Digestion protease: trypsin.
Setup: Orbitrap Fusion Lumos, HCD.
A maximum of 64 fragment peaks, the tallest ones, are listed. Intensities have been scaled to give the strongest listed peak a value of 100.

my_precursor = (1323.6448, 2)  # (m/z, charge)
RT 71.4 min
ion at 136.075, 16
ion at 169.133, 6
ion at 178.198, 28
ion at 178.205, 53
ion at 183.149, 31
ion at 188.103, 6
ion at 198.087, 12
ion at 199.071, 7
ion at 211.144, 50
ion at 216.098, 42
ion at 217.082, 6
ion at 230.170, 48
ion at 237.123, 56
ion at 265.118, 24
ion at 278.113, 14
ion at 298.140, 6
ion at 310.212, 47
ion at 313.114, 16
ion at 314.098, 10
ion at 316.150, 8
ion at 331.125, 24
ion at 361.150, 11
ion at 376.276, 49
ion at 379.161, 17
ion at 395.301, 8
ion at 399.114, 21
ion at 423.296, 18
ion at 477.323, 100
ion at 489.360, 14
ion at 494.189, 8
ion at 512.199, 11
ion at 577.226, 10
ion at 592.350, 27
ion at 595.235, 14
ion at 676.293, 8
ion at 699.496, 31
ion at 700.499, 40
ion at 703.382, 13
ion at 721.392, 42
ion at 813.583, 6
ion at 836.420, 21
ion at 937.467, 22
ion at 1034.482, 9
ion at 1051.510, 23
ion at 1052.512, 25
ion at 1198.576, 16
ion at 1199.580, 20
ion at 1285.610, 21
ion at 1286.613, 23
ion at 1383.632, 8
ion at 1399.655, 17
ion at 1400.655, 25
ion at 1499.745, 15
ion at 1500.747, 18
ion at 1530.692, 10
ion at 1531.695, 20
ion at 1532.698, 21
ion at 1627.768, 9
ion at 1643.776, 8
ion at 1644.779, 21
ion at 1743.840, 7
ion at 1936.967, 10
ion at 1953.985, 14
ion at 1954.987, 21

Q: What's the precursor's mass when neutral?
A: It is 2645.275 Da, since (m/z − 1.00728) × 2 gives that value.

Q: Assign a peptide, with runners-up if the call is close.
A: TYNTDVPLVLMNSFNTDEDTK(+229.16) (prob. 0.98)

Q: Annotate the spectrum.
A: 376.276 (y1); 477.323 (y2); 592.350 (y3); 721.392 (y4); 836.420 (y5); 937.467 (y6); 1051.510 (y7); 1198.576 (y8); 1285.610 (y9); 1399.655 (y10); 1530.692 (y11); 1643.776 (y12); 265.118 (b2); 379.161 (b3); 595.235 (b5); 703.382 (y4-H2O); 1034.482 (y7-NH3); 361.150 (b3-H2O); 577.226 (b5-H2O); 676.293 (b6-H2O); 237.123 (a2); 298.140 (int(TDV-H2O)); 310.212 (int(VPL)); 313.114 (int(NTD-H2O)); 316.150 (int(TDV)); 331.125 (int(NTD)); 423.296 (int(PLVL)); 494.189 (int(YNTD)); 136.075 (imm Y); 230.170 (tag ion); 1052.512 (y7 isotope); 1199.580 (y8 isotope); 1286.613 (y9 isotope); 1400.655 (y10 isotope)

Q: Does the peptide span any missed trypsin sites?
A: Zero missed sites.

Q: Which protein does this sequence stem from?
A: UTP--glucose-1-phosphate uridylyltransferase (Ugp2, Q91ZJ5), residues 152 to 172.

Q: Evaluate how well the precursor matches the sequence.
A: The mass error is +0.6 ppm, as the calculated m/z is 1323.6440.